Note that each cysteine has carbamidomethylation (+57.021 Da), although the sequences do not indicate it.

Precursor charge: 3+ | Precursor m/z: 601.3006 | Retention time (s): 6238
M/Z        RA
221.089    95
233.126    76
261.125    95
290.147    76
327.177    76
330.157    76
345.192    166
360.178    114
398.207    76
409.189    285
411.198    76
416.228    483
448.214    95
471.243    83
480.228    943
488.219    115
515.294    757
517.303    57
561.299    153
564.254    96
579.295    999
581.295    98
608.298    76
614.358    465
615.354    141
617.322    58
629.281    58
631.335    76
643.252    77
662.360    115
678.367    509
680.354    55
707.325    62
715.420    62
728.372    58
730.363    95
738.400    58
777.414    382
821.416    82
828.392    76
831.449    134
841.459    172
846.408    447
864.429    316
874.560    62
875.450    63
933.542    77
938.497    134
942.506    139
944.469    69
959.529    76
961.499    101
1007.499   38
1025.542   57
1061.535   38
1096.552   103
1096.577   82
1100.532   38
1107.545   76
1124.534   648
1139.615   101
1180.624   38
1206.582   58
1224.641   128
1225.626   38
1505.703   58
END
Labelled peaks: y3 at 409.19, y4 at 480.23, y5 at 579.30, y5^2 at 290.15, y6 at 678.37, y8 at 938.50, b2 at 221.09, b4 at 448.21, b5 at 561.30, b6 at 662.36, b8 at 864.43, b10 at 1124.53, y3-CH4SO at 345.19, y4-CH4SO at 416.23, y5-CH4SO at 515.29, y9-H2O at 1007.50, b8-H2O at 846.41, b11-NH3 at 1206.58, int PY at 261.13
Peptide: YGVQLTDSPYVVASM[+15.9949]R (confidence 99%)
Elemental formula: C79H124N20O26S | Precursor error: +4.6 ppm | Backbone bonds with an ion: 9 of 15 | Observed mass: 1800.880 Da | Stretches of unproven order: Y1-G2, V3-Q4, D7-S8, P9-Y10, S14-R16

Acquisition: The sample is from Xenopus laevis. Recorded for this sample: material: chromatin immunoprecipitate from sperm nuclei replicated in egg extract; extract: formaldehyde cross-linked chromatin immunoprecipitation, in-gel tryptic digest. Cleavage enzyme: trypsin. MS used: TripleTOF 4600.